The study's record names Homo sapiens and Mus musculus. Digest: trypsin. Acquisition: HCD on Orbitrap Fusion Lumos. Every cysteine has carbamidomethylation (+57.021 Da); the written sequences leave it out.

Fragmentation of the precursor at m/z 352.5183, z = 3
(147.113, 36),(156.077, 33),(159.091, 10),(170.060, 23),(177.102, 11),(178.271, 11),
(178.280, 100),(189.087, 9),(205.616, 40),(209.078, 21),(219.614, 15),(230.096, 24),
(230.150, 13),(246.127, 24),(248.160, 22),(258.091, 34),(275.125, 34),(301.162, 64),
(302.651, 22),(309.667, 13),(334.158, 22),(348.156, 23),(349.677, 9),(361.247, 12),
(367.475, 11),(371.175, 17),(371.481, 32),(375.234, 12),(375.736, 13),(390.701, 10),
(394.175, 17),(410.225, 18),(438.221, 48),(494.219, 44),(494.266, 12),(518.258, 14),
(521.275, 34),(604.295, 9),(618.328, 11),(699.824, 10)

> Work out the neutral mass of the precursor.
Multiplying (m/z − 1.00728) by 3 gives a neutral mass of 1054.533 Da.

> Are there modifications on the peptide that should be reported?
No reportable modification.

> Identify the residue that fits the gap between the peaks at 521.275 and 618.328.
The residue mass of proline (P) is 97.053, which matches the gap of 97.053.

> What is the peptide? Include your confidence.
* GSRHPCITK, probability 99%

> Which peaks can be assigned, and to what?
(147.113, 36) y1,(156.077, 33) unassigned,(159.091, 10) unassigned,(170.060, 23) unassigned,(177.102, 11) unassigned,(178.271, 11) unassigned,
(178.280, 100) unassigned,(189.087, 9) unassigned,(205.616, 40) unassigned,(209.078, 21) unassigned,(219.614, 15) b4²⁺,(230.096, 24) unassigned,
(230.150, 13) y2-H2O,(246.127, 24) unassigned,(248.160, 22) y2,(258.091, 34) unassigned,(275.125, 34) unassigned,(301.162, 64) b3,
(302.651, 22) unassigned,(309.667, 13) y5²⁺,(334.158, 22) unassigned,(348.156, 23) b6²⁺,(349.677, 9) unassigned,(361.247, 12) y3,
(367.475, 11) unassigned,(371.175, 17) internal-PCI,(371.481, 32) unassigned,(375.234, 12) unassigned,(375.736, 13) unassigned,(390.701, 10) unassigned,
(394.175, 17) unassigned,(410.225, 18) a4,(438.221, 48) b4,(494.219, 44) unassigned,(494.266, 12) unassigned,(518.258, 14) unassigned,
(521.275, 34) y4,(604.295, 9) unassigned,(618.328, 11) y5,(699.824, 10) unassigned

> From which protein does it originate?
DNA mismatch repair protein Msh6 (MSH6, P52701, Homo sapiens), residues 1093 to 1101; number of other genes with the same peptide: 1.

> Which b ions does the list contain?
b3, b4 and b6.

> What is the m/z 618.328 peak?
m/z 618.328 is due to y5, that is, the last 5 residues (PCITK), charge 1+.